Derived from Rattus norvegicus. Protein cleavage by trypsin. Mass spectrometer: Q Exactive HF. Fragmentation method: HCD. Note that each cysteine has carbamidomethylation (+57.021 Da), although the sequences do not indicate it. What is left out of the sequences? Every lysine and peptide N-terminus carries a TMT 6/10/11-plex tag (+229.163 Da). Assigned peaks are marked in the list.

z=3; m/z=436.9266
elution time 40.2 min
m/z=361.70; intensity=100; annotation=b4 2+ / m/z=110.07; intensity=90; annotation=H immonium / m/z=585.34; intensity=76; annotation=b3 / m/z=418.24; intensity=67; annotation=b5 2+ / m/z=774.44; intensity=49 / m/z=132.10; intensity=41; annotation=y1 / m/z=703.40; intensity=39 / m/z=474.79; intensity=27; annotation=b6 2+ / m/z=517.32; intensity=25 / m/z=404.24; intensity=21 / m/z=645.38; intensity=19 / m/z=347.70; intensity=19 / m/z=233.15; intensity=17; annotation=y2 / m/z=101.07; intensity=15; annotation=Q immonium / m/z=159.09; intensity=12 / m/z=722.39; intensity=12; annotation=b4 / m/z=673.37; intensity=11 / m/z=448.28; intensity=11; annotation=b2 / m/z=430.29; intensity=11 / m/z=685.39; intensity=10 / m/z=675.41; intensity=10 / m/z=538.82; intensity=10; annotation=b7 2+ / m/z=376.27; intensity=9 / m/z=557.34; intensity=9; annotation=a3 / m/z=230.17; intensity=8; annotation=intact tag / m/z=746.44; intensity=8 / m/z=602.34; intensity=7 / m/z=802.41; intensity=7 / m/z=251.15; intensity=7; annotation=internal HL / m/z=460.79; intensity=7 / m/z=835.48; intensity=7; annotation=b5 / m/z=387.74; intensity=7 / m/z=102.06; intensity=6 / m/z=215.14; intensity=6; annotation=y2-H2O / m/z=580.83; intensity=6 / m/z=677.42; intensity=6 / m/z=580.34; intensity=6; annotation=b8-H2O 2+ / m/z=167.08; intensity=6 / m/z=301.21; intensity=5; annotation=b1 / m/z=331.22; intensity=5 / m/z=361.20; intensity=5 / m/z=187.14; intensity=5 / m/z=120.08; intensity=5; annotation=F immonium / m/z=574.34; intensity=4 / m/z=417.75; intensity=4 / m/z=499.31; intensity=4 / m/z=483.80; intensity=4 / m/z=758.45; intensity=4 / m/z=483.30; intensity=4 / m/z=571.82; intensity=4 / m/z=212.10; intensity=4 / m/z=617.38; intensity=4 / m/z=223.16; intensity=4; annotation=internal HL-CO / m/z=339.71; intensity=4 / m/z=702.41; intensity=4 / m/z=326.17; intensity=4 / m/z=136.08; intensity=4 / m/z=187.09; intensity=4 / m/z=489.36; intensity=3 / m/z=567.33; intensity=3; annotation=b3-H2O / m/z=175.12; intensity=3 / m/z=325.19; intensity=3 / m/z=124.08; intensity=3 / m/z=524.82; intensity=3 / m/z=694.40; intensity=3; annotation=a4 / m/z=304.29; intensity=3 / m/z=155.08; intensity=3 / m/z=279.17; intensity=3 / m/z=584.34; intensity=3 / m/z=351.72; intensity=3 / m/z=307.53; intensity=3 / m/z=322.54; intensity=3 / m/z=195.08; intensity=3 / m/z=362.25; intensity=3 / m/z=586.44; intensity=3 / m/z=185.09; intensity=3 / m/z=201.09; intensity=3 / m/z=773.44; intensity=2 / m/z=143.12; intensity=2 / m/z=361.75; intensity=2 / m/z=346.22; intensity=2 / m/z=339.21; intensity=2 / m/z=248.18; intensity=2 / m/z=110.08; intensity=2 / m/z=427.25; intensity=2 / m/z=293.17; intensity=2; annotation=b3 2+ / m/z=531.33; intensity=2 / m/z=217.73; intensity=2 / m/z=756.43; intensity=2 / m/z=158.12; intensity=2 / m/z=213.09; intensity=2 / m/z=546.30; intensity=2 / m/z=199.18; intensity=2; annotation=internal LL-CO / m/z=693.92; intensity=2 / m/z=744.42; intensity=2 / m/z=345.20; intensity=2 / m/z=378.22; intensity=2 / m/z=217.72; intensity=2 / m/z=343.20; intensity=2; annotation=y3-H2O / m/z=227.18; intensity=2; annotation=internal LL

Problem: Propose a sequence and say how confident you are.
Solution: AFHHLLQTL - 0.99